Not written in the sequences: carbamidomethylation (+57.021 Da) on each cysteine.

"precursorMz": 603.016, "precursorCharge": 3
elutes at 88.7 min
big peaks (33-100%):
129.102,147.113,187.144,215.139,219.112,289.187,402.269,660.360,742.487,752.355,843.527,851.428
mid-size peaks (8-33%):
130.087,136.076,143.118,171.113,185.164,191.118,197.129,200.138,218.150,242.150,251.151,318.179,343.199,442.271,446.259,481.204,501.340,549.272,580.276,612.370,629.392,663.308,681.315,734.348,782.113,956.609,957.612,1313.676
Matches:
- LHDDVTAVITLQVIAAK: almost certain, 99%
Chemical formula: C81H139N21O25
Calculated monoisotopic mass: 1806.0251 Da
Explained intensity: 81%
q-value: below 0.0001
Precursor neutral mass: 1806.026 Da
Order not fixed by the main ion series: L1-H2
Ion assignments: 752.355 is b(7); 187.144 is int. IT-28; 851.428 is b(8); 147.113 is y(1); 843.527 is y(8); 289.187 is y(3); 215.139 is int. IT; 402.269 is y(4); 742.487 is y(7); 129.102 is y(1)-18; 242.150 is int. LQ; 734.348 is b(7)-18; 143.118 is int. AV-28; 251.151 is b(2); 197.129 is int. IT-18; 501.340 is y(5); 629.392 is y(6); 130.087 is y(1)-17; 171.113 is int. AV; 200.138 is y(2)-18; 612.370 is y(6)-17; 218.150 is y(2); 580.276 is b(5); 681.315 is b(6); 343.199 is int. TLQ; 957.612 is y(9)+i; 663.308 is b(6)-18; 956.609 is y(9); 481.204 is b(4)

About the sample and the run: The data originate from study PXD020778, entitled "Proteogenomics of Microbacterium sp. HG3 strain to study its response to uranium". Sample organism: Microbacterium sp. Recorded for this sample: strain: HG3. Protease: trypsin. Spectrometer: Q Exactive HF.